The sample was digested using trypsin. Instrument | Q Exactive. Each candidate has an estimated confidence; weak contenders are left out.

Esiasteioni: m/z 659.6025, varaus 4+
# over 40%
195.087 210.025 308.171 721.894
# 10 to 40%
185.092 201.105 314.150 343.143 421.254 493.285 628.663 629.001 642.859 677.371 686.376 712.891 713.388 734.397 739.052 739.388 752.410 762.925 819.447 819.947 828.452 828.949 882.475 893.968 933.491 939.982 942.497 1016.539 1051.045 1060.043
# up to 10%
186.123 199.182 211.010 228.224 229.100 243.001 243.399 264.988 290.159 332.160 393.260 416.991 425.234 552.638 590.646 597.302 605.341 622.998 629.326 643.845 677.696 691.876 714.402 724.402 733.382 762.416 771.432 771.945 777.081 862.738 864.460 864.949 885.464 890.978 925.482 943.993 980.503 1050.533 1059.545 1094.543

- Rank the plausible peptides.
  GHLLPSFPMNVASAIDGRAQELRR
Certainty: 0.99

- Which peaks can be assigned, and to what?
  * 185.092 = int(PS)
* 195.087 = b2
* 201.105 = int(PM-CO)
* 229.100 = int(PM)
* 290.159 = b3-H2O
* 308.171 = b3
* 314.150 = int(PSF-H2O)
* 332.160 = int(PSF)
* 343.143 = int(PMN)
* 393.260 = a4
* 421.254 = b4
* 425.234 = b8++
* 493.285 = y8++
* 552.638 = y15+++
* 597.302 = b11++
* 605.341 = b6
* 628.663 = y17+++
* 629.001 = y17+++ M+1
* 642.859 = y11++
* 677.371 = y12-H2O++
* 677.696 = y18+++
* 686.376 = y12++
* 712.891 = y13-H2O++
* 713.388 = y13-NH3++
* 721.894 = y13++
* 734.397 = b7-H2O
* 739.052 = y20+++
* 739.388 = y20+++ M+1
* 752.410 = b7
* 762.416 = y14-H2O++
* 771.432 = y14++
* 819.447 = y15-H2O++
* 819.947 = y15-H2O++ M+1
* 828.452 = y15++
* 828.949 = y15++ M+1
* 885.464 = y16-NH3++
* 893.968 = y16++
* 933.491 = y17-H2O++
* 942.497 = y17++
* 980.503 = b9
* 1050.533 = y19-H2O++
* 1051.045 = y19-NH3++
* 1059.545 = y19++
* 1060.043 = y19++ M+1
* 1094.543 = b10

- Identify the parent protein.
  Mitochondrial SSU ribosomal protein (ECC02_002768, A0A7J6YC73, Trypanosoma cruzi), residues 440 to 463 (not unique: other genes encoding it, 2).

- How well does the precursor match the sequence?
  Taking 659.6026 as the calculated m/z, the error equals -0.1 ppm.

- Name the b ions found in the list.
  b2, b3, b4, b6, b7, b8, b9, b10 and b11.

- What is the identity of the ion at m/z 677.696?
  m/z 677.696 is assigned as y18+++, that is, the last 18 residues (FPMNVASAIDGRAQELRR), charge 3+.